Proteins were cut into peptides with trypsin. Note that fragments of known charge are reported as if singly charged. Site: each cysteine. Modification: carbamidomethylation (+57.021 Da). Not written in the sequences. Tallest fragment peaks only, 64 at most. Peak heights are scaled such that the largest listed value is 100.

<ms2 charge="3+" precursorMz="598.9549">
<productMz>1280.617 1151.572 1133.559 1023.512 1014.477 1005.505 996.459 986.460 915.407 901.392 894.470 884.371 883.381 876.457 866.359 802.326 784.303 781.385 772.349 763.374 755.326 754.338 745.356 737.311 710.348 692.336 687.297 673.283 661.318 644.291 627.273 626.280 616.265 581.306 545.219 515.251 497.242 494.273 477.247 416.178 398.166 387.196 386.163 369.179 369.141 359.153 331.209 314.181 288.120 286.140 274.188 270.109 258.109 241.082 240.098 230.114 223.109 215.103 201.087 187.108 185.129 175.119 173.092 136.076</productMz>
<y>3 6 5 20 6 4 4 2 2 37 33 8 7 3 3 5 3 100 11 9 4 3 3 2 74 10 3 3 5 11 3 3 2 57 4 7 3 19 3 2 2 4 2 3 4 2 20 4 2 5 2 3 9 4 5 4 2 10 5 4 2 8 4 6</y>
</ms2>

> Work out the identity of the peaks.
136.08: imm. Y
173.09: internal AT
175.12: y1
185.13: internal LA
187.11: a2
201.09: internal AE
215.10: b2
230.11: internal TQ
240.10: internal QE-H2O
258.11: internal QE
270.11: internal DAT-H2O
274.19: y2
286.14: b3
288.12: internal DAT
314.18: y3-NH3
331.21: y3
369.18: b4-H2O
416.18: internal DATQ
477.25: y4-NH3
494.27: y4
497.24: b5-H2O
515.25: b5
581.31: y5
626.28: b6-H2O
644.29: b6
692.34: y6-H2O
710.35: y6
754.34: b7-H2O
755.33: b7-NH3
763.37: y7-H2O
772.35: b7
781.39: y7
876.46: y8-H2O
883.38: b8-H2O
884.37: b8-NH3
894.47: y8
901.39: b8
996.46: b9-H2O
1005.51: y9-H2O
1014.48: b9
1023.51: y9
1133.56: y10-H2O
1151.57: y10
1280.62: y11

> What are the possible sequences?
VDATQEQELAESYGVR
Match confidence: 0.99